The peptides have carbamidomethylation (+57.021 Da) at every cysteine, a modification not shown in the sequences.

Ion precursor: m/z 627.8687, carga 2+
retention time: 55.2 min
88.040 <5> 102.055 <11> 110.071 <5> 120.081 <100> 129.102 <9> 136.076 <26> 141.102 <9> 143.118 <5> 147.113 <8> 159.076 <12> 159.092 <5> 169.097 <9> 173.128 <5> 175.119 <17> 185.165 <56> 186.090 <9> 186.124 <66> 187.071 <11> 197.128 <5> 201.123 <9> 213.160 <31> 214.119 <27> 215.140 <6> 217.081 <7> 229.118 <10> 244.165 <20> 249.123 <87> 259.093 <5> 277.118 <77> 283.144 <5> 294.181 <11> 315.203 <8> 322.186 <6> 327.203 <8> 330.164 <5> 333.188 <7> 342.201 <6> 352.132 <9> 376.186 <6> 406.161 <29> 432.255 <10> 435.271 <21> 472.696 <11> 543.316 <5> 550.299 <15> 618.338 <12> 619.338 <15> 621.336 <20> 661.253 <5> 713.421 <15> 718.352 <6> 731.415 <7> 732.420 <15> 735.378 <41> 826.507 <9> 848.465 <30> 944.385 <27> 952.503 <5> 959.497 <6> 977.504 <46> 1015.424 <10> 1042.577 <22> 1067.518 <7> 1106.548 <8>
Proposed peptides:
  VLSELGLDIAPK 99%
Mods: none | Formula: C57H99N13O18 | Theoretical neutral mass: 1253.7231 Da | Mass error: -0.2 ppm | Backbone bonds with an ion: 7 of 11 | Protein: DRBM domain-containing protein (PSYICH_LOCUS4179, A0A9P0CGT5) | Organism: Psylliodes chrysocephalus | Order taken from the database: V1-L2, S3-E4, G6-L7, D8-I9
Annotation:
88.040 <5> [imm(D)] 102.055 <11> [imm(E)] 110.071 <5> [?] 120.081 <100> [?] 129.102 <9> [y1-18] 136.076 <26> [?] 141.102 <9> [?] 143.118 <5> [?] 147.113 <8> [y1] 159.076 <12> [?] 159.092 <5> [?] 169.097 <9> [?] 173.128 <5> [?] 175.119 <17> [?] 185.165 <56> [a2] 186.090 <9> [?] 186.124 <66> [?] 187.071 <11> [?] 197.128 <5> [?] 201.123 <9> [?] 213.160 <31> [b2] 214.119 <27> [?] 215.140 <6> [?] 217.081 <7> [?] 229.118 <10> [?] 244.165 <20> [y2] 249.123 <87> [?] 259.093 <5> [?] 277.118 <77> [?] 283.144 <5> [?] 294.181 <11> [?] 315.203 <8> [y3] 322.186 <6> [?] 327.203 <8> [?] 330.164 <5> [?] 333.188 <7> [?] 342.201 <6> [?] 352.132 <9> [?] 376.186 <6> [?] 406.161 <29> [?] 432.255 <10> [?] 435.271 <21> [?] 472.696 <11> [?] 543.316 <5> [y5] 550.299 <15> [?] 618.338 <12> [?] 619.338 <15> [?] 621.336 <20> [?] 661.253 <5> [?] 713.421 <15> [y7] 718.352 <6> [?] 731.415 <7> [?] 732.420 <15> [?] 735.378 <41> [?] 826.507 <9> [y8] 848.465 <30> [?] 944.385 <27> [?] 952.503 <5> [?] 959.497 <6> [?] 977.504 <46> [?] 1015.424 <10> [?] 1042.577 <22> [y10] 1067.518 <7> [?] 1106.548 <8> [?]
Likely co-fragmented peptide: FEELNADLFR (2+), giving 175.119 -> y1; 277.118 -> b2; 322.186 -> y2; 406.161 -> b3; 435.271 -> y3; 550.299 -> y4; 621.336 -> y5; 735.378 -> y6; 848.465 -> y7; 977.504 -> y8; 1106.548 -> y9

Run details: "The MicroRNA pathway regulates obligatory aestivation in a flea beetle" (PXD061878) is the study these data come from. Sample organism: Psylliodes chrysocephalus. Digest: trypsin. Precursors were fragmented using HCD; instrument: Q Exactive.